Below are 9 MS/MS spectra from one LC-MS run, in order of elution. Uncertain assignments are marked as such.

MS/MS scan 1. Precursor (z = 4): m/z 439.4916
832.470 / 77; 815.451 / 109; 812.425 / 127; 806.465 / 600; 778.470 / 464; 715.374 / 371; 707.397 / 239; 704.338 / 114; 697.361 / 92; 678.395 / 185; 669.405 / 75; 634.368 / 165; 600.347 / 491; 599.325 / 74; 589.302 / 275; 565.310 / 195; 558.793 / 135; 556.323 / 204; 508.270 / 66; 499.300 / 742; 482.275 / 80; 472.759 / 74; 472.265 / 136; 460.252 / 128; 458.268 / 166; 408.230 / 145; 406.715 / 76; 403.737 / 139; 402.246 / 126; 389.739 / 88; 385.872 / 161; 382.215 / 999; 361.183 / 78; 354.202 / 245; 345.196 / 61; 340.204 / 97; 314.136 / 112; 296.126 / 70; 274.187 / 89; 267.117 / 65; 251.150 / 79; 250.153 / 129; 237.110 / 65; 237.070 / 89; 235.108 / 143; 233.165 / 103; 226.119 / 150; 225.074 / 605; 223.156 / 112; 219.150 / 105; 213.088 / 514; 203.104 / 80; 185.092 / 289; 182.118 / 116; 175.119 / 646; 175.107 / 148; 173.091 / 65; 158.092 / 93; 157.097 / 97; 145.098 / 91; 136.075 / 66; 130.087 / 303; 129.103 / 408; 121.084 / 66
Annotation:
m/z 499.300: y4
m/z 175.119: y1
m/z 806.465: b7
m/z 600.347: y5
m/z 778.470: a7
m/z 715.374: y6
m/z 354.202: b6++
m/z 707.397: b6
m/z 385.872: b10+++
m/z 403.737: b7++
m/z 472.265: b8++
m/z 250.153: y4++
m/z 812.425: y7
m/z 402.246: y3
m/z 314.136: int. PDT
m/z 223.156: a2
m/z 158.092: y1-NH3
m/z 697.361: y6-H2O
m/z 274.187: y2
m/z 482.275: y4-NH3
m/z 251.150: b2
m/z 406.715: y7++
m/z 296.126: int. PDT-H2O
m/z 345.196: b6-H2O++
Candidate sequences:
1. HIRQTAVHPDTPQVR - confident, 99%

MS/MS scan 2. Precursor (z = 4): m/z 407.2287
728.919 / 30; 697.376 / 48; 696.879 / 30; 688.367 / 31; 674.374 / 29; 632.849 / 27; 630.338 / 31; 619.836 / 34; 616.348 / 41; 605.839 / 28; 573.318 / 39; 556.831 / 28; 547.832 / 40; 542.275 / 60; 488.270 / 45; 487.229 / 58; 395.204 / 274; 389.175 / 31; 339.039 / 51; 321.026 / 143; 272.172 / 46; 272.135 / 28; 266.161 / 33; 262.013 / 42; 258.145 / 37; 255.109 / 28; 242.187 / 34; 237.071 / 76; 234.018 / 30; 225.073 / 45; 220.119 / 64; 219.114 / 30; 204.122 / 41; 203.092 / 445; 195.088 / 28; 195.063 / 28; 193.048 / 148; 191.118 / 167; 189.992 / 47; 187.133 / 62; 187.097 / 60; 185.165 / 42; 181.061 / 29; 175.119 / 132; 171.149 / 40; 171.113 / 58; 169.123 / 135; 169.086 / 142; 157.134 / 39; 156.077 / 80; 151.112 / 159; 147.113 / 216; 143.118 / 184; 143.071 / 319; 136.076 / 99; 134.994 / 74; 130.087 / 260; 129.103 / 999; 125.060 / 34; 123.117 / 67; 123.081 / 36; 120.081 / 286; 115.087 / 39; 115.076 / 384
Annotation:
m/z 129.103: y1-H2O
m/z 130.087: y1-NH3
m/z 147.113: y1
m/z 136.076: imm Y
m/z 487.229: b4
m/z 697.376: y12-NH3++
m/z 266.161: y2-H2O
Candidate sequences:
1. SQDRILAARPYAHK - possible, 60%

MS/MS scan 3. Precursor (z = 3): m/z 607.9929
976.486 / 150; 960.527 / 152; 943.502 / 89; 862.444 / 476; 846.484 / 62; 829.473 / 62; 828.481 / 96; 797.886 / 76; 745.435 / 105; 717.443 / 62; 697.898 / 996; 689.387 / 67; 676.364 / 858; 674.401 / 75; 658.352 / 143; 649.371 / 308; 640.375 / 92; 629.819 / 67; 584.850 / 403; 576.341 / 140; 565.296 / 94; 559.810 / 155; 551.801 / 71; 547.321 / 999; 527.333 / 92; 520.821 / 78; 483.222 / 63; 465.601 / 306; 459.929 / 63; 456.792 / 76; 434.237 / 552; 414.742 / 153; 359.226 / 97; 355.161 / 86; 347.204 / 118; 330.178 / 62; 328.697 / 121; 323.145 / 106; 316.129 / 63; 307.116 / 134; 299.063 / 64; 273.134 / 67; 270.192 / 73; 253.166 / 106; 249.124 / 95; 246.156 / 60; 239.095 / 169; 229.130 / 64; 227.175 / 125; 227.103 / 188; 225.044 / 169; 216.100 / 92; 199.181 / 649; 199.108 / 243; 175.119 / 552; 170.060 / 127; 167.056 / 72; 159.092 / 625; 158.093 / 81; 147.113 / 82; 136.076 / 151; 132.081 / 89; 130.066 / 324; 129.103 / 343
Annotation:
m/z 547.321: y5
m/z 676.364: y6
m/z 159.092: imm W
m/z 175.119: y1
m/z 434.237: y4
m/z 862.444: y7
m/z 414.742: b7-H2O++
m/z 960.527: b8
m/z 976.486: y8
m/z 658.352: y6-H2O
m/z 328.697: b5-H2O++
m/z 347.204: y3
m/z 253.166: b2-NH3
m/z 745.435: b6
m/z 828.481: b7-H2O
m/z 565.296: b9-NH3++
m/z 527.333: b4
m/z 216.100: int. TN
m/z 943.502: b8-NH3
m/z 158.093: y1-NH3
m/z 674.401: b5
m/z 270.192: b2
m/z 629.819: b10-NH3++
m/z 229.130: y2-NH3
m/z 316.129: int. WE
m/z 846.484: b7
m/z 330.178: y3-NH3
m/z 717.443: a6
m/z 246.156: y2
Candidate sequences:
1. LREKFATNWELSTAR - confident, 99%

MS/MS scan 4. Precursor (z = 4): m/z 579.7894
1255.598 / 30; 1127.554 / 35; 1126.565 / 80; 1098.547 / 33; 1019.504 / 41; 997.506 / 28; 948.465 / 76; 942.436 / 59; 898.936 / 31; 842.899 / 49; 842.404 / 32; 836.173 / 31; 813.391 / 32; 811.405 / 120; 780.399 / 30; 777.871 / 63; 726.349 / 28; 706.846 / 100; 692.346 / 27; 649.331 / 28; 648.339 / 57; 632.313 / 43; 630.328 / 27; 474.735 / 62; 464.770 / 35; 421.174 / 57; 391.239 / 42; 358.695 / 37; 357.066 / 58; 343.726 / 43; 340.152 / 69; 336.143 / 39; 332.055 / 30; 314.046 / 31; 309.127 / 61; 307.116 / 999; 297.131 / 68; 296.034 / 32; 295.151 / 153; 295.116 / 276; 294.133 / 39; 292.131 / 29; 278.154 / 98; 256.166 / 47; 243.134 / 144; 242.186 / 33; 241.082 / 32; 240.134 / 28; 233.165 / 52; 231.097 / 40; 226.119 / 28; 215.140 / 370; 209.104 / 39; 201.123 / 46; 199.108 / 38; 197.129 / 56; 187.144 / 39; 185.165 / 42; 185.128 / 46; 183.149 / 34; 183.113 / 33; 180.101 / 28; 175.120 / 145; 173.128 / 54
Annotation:
m/z 215.140: a2
m/z 243.134: b2
m/z 811.405: y6
m/z 278.154: y2
m/z 948.465: y7
m/z 474.735: y7++
m/z 648.339: y5
m/z 421.174: int. YQE
m/z 256.166: int. ALA
m/z 391.239: y3
m/z 1019.504: y8
m/z 898.936: b16++
m/z 649.331: b12++
m/z 630.328: y5-H2O
Candidate sequences:
1. LEESQSRPEGALAHYQELMK - probable, 90%

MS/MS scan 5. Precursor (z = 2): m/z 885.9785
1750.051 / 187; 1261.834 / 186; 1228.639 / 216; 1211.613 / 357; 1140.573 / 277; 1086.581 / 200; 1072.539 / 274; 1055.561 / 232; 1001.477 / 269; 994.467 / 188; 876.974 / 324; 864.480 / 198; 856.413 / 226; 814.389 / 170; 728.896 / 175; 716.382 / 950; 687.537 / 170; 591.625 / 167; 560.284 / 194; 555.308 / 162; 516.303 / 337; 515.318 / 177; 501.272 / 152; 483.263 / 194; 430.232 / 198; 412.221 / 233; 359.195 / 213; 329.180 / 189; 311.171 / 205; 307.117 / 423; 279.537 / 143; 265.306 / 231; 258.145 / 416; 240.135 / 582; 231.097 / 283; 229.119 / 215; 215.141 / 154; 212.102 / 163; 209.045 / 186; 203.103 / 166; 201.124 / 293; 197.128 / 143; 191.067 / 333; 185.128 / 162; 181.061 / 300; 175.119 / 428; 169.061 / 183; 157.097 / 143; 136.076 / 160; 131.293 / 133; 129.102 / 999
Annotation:
m/z 716.382: y6
m/z 240.135: b2-H2O
m/z 175.119: y1
m/z 258.145: b2
m/z 1211.613: y12-NH3
m/z 516.303: y4
m/z 876.974: p-H2O++
m/z 1140.573: y11-NH3
m/z 412.221: b4-H2O
m/z 1055.561: b11
m/z 1228.639: y12
m/z 359.195: b3
m/z 1086.581: y10
m/z 430.232: b4
m/z 814.389: y7-NH3
Candidate sequences:
1. EKTAIAAALADAENRAR - confident, 99%

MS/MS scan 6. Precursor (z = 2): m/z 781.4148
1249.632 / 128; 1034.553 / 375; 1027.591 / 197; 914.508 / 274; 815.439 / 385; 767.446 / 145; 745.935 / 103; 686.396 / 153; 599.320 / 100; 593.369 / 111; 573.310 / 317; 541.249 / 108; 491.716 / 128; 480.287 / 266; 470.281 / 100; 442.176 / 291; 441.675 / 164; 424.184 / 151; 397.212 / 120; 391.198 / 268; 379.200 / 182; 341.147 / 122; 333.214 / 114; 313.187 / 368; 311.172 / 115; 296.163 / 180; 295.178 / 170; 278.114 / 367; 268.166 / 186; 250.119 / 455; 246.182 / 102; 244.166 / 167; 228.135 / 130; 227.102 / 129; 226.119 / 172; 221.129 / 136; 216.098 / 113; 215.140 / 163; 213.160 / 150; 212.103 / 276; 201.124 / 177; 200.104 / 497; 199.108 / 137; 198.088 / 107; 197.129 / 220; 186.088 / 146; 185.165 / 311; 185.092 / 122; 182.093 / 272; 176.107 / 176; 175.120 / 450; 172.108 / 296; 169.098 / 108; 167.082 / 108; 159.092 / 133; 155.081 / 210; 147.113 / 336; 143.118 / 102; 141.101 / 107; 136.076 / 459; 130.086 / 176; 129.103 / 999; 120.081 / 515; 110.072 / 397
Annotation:
m/z 129.103: y1-H2O
m/z 120.081: imm F
m/z 200.104: b2
m/z 1034.553: y9
m/z 313.187: b3
m/z 147.113: y1
m/z 172.108: a2
m/z 182.093: b2-H2O
m/z 480.287: y4
m/z 296.163: b3-NH3
m/z 130.086: y1-NH3
m/z 295.178: b3-H2O
m/z 1249.632: y11
m/z 341.147: int. NPE
m/z 397.212: b4-NH3
m/z 333.214: y3
m/z 593.369: y5
m/z 246.182: y2
Candidate sequences:
1. QAITNPENTIFSVK - confident, 99%

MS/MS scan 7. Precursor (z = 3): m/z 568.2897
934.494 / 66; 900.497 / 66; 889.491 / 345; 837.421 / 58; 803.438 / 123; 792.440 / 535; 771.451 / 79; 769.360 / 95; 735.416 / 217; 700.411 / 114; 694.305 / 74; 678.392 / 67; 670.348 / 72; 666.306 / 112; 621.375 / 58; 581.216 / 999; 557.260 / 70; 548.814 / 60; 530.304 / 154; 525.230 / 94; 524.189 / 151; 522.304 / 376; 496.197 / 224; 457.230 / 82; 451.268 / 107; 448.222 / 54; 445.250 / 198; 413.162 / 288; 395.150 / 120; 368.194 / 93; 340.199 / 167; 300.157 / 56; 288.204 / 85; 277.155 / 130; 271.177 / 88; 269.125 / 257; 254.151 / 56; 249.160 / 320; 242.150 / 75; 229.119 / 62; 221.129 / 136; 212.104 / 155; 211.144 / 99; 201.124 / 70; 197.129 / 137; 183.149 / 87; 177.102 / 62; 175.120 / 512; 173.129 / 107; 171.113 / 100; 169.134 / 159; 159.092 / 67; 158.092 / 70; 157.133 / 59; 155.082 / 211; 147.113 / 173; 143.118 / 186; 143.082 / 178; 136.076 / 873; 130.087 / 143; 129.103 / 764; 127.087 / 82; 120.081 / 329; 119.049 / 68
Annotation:
m/z 136.076: imm Y
m/z 175.120: y1
m/z 120.081: imm F
m/z 530.304: y5
m/z 700.411: y7
m/z 769.360: b7
m/z 525.230: b5
m/z 771.451: y8
m/z 242.150: int. AGL
m/z 158.092: y1-NH3
m/z 177.102: b2-H2O
m/z 254.151: a3
Candidate sequences:
1. PPSQDPFYAGLGQAVR - probable, 90%

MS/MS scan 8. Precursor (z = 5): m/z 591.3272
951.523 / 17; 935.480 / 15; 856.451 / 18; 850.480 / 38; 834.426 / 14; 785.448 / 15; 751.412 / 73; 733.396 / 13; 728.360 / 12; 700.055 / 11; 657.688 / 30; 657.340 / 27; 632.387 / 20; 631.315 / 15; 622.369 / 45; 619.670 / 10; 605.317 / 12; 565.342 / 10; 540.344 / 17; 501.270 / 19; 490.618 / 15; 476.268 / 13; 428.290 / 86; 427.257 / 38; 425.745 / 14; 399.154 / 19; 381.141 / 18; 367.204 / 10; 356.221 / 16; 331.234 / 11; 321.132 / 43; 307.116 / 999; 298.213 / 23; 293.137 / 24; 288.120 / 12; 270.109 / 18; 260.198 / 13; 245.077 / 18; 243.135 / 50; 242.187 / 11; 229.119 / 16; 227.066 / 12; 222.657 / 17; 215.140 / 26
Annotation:
m/z 428.290: y4
m/z 751.412: y7
m/z 622.369: y6
m/z 427.257: b4
m/z 850.480: y8
m/z 298.213: b3
m/z 270.109: int. DAT-H2O
m/z 540.344: b5
m/z 951.523: y9
m/z 356.221: int. ILE
m/z 785.448: b14-H2O++
m/z 425.745: y8++
m/z 733.396: y7-H2O
m/z 260.198: y2
m/z 476.268: y9++
m/z 288.120: int. DAT
m/z 242.187: y2-H2O
m/z 331.234: y3
m/z 565.342: y5
m/z 367.204: y7-H2O++
Candidate sequences:
1. AILEILKKEGYVETVEDATVEGHPALK - probable, 90%

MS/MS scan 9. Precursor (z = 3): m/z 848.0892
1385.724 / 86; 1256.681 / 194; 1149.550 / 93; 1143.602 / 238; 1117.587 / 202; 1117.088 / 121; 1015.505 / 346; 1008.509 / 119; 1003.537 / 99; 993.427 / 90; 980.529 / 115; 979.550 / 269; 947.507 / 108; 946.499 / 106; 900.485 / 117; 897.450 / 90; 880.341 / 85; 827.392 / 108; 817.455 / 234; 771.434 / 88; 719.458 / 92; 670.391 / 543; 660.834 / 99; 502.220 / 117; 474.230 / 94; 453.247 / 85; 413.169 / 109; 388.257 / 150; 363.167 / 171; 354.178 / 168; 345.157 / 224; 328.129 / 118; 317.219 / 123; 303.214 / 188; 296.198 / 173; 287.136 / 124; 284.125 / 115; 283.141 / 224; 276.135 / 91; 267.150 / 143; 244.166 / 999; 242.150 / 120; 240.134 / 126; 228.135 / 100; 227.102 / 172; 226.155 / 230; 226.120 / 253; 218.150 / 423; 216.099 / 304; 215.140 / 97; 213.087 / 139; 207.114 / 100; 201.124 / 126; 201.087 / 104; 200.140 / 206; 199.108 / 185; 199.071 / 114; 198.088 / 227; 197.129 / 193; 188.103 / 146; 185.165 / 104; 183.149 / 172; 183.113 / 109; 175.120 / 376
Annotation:
m/z 670.391: y7
m/z 218.150: y2
m/z 1015.505: y10
m/z 216.099: b2
m/z 1143.602: y11
m/z 198.088: b2-H2O
m/z 345.157: b3-H2O
m/z 283.141: int. PGQ
m/z 200.140: y2-H2O
m/z 1256.681: y12
m/z 363.167: b3
m/z 354.178: int. PGQA
m/z 388.257: y4
m/z 188.103: a2
m/z 201.124: y2-NH3
m/z 317.219: y3
m/z 242.150: int. AVA
m/z 1008.509: y19-NH3++
m/z 900.485: y9
m/z 199.071: b2-NH3
m/z 993.427: b9-H2O
m/z 771.434: y8
m/z 880.341: b8-H2O
m/z 453.247: int. PGQAV
Candidate sequences:
1. QSFFGSEDLFQIKDETPGQAVAK - confident, 99%

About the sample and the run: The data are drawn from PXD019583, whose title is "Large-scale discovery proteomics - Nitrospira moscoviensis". The biological source of the sample is Nitrospira moscoviensis. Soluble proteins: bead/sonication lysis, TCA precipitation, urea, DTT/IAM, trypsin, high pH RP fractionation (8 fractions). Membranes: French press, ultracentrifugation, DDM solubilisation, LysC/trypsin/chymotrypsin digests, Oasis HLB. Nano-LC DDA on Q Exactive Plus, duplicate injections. Sample details: strain: M-1; genome: NZ_CP011801.1; material: cells; medium: NOB mineral salts medium with nitrite; setting: membrane bioreactor, steady state; extract: membrane protein fraction (DDM solubilised). The proteins had been digested by trypsin.